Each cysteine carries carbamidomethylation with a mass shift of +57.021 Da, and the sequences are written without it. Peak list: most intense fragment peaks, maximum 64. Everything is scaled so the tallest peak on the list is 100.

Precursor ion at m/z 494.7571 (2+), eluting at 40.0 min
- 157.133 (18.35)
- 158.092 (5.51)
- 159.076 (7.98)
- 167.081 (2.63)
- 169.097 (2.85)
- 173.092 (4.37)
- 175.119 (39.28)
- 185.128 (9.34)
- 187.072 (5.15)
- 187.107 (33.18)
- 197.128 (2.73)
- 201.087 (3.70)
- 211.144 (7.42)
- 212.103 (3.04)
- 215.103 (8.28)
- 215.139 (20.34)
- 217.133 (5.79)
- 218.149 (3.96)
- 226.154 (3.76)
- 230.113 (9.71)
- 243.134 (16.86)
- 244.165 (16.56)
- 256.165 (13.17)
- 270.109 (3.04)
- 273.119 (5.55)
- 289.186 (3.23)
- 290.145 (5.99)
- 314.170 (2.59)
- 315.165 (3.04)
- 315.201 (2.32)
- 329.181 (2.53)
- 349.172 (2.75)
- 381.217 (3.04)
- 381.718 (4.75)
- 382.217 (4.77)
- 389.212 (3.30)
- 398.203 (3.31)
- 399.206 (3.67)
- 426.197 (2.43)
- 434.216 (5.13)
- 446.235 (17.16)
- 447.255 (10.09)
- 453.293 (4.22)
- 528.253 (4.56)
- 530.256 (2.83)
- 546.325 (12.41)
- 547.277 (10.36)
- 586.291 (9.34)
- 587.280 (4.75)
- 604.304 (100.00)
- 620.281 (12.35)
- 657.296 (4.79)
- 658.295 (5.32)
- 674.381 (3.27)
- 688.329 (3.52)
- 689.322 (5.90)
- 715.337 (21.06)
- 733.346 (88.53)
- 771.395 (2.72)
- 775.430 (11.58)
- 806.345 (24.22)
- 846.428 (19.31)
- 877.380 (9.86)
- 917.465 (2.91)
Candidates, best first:
#1 AAIEGTGVDR (prob. 99%)
Mods: none | Chemical formula: C40H69N13O16 | Precursor error: +1.1 ppm | Bond coverage: 9 of 9 | Source protein: 4-coumarate:CoA ligase (fadD, Q5LVA1) | Position in protein: 144-153 | Observed mass: 987.500 Da | Residues the ladder does not order: none
Fragment ions: 157.133 [int AI-CO], 158.092 [y1-NH3+], 159.076 [int GT], 175.119 [y1+], 185.128 [int AI], 187.072 [int EG], 215.139 [int IE-CO], 243.134 [int IE], 256.165 [b3+], 273.119 [y2-NH3+], 290.145 [y2+], 314.170 [int AIE], 315.165 [int GTGV], 389.212 [y3+], 446.235 [y4+], 530.256 [y5-NH3+], 547.277 [y5+], 586.291 [y6-H2O+], 587.280 [y6-NH3+], 604.304 [y6+], 715.337 [y7-H2O+], 733.346 [y7+], 846.428 [y8+], 917.465 [y9+]
Apparently also in the isolation window: DVTQVSAAAK/2 at m/z 495.27, with 215.103 [b2+], 218.149 [y2+], 289.186 [y3+], 447.255 [y5+], 546.325 [y6+], 674.381 [y7+], 775.430 [y8+]

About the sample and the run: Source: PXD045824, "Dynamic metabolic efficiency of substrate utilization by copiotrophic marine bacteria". Organisms in this study: Alteromonas macleodii and Ruegeria pomeroyi DSS-3. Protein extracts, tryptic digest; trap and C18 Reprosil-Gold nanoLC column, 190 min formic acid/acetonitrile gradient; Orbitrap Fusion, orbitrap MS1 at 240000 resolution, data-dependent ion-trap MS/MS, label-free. The protein sample was treated with trypsin for digestion. Instrument: Orbitrap Fusion.